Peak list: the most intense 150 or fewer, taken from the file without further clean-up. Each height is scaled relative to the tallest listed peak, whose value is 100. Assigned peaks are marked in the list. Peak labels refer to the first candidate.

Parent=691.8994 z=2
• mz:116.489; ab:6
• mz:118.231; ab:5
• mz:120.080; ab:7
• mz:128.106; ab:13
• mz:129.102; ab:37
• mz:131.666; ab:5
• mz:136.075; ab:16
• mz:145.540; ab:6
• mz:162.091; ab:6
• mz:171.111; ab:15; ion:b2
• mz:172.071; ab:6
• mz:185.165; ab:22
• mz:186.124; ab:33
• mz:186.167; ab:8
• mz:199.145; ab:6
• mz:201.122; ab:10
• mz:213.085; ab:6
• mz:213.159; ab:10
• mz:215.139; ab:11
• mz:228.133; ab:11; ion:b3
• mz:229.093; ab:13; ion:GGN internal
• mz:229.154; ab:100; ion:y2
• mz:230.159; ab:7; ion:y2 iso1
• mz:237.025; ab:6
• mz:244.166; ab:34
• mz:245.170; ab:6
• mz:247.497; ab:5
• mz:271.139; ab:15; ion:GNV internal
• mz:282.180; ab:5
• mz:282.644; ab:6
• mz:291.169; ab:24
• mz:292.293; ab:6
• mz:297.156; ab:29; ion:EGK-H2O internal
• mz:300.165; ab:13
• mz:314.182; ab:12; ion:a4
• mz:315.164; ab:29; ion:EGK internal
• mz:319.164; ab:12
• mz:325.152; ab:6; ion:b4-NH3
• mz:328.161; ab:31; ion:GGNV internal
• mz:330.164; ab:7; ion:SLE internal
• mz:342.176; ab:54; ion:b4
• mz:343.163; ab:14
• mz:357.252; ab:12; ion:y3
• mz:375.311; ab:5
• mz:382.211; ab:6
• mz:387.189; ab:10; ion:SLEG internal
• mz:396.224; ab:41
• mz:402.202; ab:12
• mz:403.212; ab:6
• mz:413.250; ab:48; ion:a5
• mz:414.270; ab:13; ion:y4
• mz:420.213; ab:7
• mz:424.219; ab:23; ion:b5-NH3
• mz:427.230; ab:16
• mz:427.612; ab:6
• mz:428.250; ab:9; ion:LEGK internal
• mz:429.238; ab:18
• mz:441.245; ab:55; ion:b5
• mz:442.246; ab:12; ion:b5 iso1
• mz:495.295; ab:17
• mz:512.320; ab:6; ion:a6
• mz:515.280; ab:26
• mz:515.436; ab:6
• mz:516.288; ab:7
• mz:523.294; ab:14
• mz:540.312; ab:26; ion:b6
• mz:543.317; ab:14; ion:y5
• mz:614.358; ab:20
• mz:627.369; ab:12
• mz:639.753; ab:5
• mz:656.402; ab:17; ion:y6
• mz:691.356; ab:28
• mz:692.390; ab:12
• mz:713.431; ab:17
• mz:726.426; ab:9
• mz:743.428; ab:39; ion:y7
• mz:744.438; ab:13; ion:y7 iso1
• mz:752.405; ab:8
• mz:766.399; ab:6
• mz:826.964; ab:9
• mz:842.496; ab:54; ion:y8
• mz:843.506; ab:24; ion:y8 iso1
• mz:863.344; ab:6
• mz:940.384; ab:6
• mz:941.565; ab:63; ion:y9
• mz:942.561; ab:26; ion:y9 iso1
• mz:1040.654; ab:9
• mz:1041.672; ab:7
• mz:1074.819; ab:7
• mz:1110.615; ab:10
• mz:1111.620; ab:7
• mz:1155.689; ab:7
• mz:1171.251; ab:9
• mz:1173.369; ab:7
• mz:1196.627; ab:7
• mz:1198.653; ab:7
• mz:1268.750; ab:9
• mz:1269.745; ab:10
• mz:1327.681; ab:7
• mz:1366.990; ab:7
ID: LGGNVVVSLEGKPL as its M+1 isotope
Estimated confidence: 90%
Mods: none
Monoisotopic mass: 1380.7977 Da
Share of listed intensity explained: 51%
Protein: Cofilin-2 (CFL2, Q9Y281)
Species: Homo sapiens
Order not shown by the fragments: L1-G2, P13-L14

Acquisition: The biological material was derived from Homo sapiens. Fragmented using HCD.